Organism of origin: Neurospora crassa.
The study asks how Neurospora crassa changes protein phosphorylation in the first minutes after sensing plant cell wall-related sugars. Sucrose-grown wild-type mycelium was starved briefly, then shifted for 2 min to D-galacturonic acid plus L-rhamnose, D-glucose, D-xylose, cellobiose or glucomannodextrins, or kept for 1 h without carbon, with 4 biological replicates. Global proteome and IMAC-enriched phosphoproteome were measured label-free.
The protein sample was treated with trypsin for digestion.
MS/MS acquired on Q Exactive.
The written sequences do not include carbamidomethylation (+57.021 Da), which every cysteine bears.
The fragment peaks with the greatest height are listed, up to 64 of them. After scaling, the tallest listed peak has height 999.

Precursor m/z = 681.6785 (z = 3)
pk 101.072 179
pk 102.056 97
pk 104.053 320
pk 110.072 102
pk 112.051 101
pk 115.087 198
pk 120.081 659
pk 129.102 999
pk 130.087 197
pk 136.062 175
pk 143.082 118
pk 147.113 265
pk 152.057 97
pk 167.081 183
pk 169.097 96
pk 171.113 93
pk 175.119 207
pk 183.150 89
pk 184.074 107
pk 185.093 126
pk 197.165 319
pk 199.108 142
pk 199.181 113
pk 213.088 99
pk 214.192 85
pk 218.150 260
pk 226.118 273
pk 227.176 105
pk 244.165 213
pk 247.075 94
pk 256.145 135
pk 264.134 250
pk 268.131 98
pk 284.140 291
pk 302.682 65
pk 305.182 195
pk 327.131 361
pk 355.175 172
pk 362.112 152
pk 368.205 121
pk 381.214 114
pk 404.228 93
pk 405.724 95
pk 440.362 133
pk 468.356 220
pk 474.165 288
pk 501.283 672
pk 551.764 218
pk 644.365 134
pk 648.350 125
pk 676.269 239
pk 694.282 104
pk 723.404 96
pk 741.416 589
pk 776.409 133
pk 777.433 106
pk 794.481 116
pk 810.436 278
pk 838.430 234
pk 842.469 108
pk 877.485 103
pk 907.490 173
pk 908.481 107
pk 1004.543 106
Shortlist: {"KILLPDNM[Oxidation]PPS[Phospho]PPLESAK": 0.99}
Modifications: oxidation on M8 and phosphorylation on S11; Molecular formula: C88H148N21O30PS; Calculated monoisotopic mass: 2042.0159 Da; Matched intensity: 43%; Backbone bonds with an ion: 8 of 17; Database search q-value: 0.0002; Source protein: DDT domain-containing protein (crf4-2, Q7RXP4); Precursor neutral mass: 2042.014 Da; Order not fixed by the main ion series: K1-L4, P5-N7, P9-S11, P13-E15
Peak labels:
m/z 102.056: imm E
m/z 104.053: imm M
m/z 129.102: y1-H2O
m/z 130.087: y1-NH3
m/z 147.113: y1
m/z 214.192: a2
m/z 218.150: y2
m/z 305.182: y3
m/z 327.131: int PDN
m/z 362.112: int PPS[Phospho]
m/z 405.724: y8-H3PO4++
m/z 440.362: a4
m/z 468.356: b4
m/z 474.165: int PDNM[Oxidation]
m/z 551.764: y10++
m/z 644.365: y6
m/z 723.404: y7-H2O
m/z 741.416: y7
m/z 794.481: b7
m/z 810.436: y8-H3PO4
m/z 907.490: y9-H3PO4
m/z 1004.543: y10-H3PO4